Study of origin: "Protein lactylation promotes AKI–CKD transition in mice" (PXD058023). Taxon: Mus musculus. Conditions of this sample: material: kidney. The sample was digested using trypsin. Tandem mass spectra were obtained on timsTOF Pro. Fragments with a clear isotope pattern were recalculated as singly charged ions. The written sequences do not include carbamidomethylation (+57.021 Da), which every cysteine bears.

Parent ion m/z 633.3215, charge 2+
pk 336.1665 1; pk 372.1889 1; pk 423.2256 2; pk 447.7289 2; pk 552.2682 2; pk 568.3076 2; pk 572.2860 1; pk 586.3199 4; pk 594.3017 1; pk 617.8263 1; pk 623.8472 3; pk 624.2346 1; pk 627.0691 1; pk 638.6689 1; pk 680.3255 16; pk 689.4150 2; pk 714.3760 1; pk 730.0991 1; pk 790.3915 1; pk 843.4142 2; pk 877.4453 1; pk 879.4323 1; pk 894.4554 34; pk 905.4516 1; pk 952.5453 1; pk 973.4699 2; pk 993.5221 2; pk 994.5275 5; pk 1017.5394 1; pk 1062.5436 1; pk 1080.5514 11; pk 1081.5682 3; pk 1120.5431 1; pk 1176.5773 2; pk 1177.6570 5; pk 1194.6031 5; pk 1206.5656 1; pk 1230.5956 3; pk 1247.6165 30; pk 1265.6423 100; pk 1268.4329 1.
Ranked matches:
1. ANSVK(+86.04)QEFEK (prob. 0.90)
Theoretical neutral mass: 1264.6299 Da | Precursor mass error: -1.2 ppm | Share of listed intensity explained: 73% | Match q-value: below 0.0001 | Source protein: Cullin-associated NEDD8-dissociated protein 1 (Cand1, Q6ZQ38) | Organism: Mus musculus
Assignments:
mz,ion
372.1889,b4
423.2256,y3
447.7289,y6^2+
552.2682,y4
568.3076,b5-H2O
586.3199,b5
680.3255,y5
714.3760,b6
843.4142,b7
877.4453,y6-NH3
894.4554,y6
973.4699,b8-NH3
993.5221,y7
1062.5436,y8-H2O
1080.5514,y8
1176.5773,y9-H2O
1194.6031,y9
1265.6423,parent